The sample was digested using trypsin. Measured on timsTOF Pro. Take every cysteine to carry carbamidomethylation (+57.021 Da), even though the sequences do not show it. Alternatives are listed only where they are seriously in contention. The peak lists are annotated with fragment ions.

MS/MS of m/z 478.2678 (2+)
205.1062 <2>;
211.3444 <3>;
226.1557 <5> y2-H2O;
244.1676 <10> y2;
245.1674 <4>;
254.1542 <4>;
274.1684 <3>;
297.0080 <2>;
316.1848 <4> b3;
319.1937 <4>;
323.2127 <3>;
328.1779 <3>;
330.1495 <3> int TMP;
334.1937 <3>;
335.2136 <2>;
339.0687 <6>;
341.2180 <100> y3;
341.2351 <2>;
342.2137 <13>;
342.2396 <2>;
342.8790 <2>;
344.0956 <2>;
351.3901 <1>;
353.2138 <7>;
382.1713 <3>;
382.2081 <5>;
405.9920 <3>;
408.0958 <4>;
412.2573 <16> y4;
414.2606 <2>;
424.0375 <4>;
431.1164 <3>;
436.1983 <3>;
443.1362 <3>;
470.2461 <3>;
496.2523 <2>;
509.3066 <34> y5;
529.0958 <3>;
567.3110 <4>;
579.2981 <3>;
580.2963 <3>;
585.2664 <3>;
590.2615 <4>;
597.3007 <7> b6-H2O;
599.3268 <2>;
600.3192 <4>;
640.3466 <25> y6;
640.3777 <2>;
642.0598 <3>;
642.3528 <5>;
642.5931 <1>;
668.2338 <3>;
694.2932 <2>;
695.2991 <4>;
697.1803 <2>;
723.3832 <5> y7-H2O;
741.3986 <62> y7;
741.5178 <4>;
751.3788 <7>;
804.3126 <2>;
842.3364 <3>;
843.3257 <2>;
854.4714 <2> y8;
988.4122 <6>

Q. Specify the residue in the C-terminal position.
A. Lysine, i.e. K.

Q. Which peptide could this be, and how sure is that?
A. TITMPAPPK (confident)